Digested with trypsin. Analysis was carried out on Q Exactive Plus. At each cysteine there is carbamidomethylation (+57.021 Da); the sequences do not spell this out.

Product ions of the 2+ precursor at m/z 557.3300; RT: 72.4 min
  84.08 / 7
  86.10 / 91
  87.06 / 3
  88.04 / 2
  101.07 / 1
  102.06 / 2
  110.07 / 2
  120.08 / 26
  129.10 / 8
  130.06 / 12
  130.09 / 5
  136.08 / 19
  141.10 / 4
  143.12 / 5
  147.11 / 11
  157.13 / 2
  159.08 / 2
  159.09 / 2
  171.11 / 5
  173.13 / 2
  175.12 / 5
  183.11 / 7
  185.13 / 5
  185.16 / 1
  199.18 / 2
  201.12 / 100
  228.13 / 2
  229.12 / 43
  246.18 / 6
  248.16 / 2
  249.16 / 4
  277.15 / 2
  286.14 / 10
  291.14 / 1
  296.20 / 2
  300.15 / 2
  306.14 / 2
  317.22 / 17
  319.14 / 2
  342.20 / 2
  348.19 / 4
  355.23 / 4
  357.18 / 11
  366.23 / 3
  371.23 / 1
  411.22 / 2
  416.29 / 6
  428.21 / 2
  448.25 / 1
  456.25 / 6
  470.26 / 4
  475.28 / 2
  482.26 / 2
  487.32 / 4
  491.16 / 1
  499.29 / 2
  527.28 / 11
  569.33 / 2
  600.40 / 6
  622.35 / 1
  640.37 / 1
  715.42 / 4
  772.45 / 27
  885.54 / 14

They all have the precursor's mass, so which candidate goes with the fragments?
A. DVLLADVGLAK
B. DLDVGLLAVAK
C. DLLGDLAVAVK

Choose C, DLLGDLAVAVK. b and y ions matched: 2 for A, 4 for B and 11 for C.

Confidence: very strong, 99%
Matched peaks:
84.08 imm K-NH3
86.10 imm L/I
88.04 a(1)+
129.10 y(1)-H2O+
130.09 y(1)-NH3+
143.12 int(LG-CO)
147.11 y(1)+
157.13 int(LA-CO)
171.11 int(LG)
185.13 int(LA)
201.12 a(2)+
229.12 b(2)+
246.18 y(2)+
286.14 int(LGD)
300.15 int(DLA)
317.22 y(3)+
342.20 b(3)+
355.23 int(LAVA)
357.18 int(GDLA)
416.29 y(4)+
487.32 y(5)+
600.40 y(6)+
715.42 y(7)+
772.45 y(8)+
885.54 y(9)+